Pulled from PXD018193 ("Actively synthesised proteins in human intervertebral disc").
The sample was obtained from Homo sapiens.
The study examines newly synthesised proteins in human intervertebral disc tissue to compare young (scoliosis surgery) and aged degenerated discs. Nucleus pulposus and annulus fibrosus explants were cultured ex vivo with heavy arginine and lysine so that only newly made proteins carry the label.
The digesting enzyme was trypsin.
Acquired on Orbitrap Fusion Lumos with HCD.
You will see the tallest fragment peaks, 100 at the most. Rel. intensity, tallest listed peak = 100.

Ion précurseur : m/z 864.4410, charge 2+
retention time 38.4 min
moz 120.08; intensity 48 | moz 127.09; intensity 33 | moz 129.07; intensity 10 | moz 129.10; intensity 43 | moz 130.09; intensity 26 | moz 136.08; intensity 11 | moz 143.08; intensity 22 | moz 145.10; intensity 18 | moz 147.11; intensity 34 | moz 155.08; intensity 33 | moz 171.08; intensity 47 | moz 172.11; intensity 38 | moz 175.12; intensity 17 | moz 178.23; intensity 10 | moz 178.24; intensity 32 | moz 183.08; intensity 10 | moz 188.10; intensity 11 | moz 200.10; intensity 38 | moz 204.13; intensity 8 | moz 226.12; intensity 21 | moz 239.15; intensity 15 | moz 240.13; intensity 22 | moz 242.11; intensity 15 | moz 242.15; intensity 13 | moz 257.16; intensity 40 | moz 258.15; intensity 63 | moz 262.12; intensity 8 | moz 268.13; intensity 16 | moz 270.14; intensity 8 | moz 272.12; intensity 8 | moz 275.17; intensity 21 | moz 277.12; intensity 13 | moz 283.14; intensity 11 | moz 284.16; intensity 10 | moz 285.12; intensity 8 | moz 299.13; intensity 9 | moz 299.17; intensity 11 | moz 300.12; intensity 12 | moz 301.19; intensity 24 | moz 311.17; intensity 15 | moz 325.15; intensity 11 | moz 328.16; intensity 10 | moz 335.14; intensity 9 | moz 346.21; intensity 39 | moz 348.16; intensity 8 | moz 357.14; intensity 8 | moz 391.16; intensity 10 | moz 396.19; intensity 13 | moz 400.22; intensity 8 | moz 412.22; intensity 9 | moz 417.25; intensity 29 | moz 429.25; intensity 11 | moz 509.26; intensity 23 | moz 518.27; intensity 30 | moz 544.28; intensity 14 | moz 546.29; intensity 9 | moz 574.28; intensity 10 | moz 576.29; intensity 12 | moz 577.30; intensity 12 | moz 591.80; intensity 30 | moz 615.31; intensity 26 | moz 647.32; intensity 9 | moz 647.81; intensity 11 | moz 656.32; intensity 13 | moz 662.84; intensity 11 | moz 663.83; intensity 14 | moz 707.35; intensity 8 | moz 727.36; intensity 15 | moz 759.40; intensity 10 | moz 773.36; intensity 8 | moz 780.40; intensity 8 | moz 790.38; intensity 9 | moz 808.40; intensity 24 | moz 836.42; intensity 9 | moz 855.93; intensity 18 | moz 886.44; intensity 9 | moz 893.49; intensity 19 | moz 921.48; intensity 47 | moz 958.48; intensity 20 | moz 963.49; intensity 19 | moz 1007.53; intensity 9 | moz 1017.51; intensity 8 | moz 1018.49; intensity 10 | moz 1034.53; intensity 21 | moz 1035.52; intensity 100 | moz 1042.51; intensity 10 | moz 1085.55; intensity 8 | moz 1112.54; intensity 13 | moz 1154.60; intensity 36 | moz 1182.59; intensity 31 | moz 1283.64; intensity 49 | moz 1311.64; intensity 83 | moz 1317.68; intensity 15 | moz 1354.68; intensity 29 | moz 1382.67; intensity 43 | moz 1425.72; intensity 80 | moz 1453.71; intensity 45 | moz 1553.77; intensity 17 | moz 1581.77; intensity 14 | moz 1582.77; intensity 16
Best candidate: [Carbamidomethyl]-AATSRYTLNFEAAQK
Reliability: leaning
Could also be: nothing close
Peak annotations:
147.11	y1
275.17	y2
346.21	y3
417.25	y4
546.29	y5
129.07	b1
200.10	b2
544.28	b5
707.35	b6
808.40	b7
921.48	b8
1035.52	b9
518.27	b9²⁺
1182.59	b10
591.80	b10²⁺
1311.64	b11
656.32	b11²⁺
1382.67	b12
1453.71	b13
727.36	b13²⁺
1581.77	b14
129.10	y1-H2O
130.09	y1-NH3
257.16	y2-H2O
258.15	y2-NH3
400.22	y4-NH3
283.14	b3-H2O
790.38	b7-H2O
396.19	b7-NH3²⁺
1017.51	b9-H2O
1018.49	b9-NH3
509.26	b9-H2O²⁺
647.32	b11-H2O²⁺
647.81	b11-NH3²⁺
172.11	a2
780.40	a7
893.49	a8
1007.53	a9
1154.60	a10
1283.64	a11
1354.68	a12
1425.72	a13
1553.77	a14
855.93	precursor-NH3²⁺
143.08	int(AA)
262.12	int(NF)
272.12	int(EAA)
277.12	int(FE)
348.16	int(FEA)
391.16	int(NFE)
120.08	immonium F
136.08	immonium Y
1582.77	b14 13C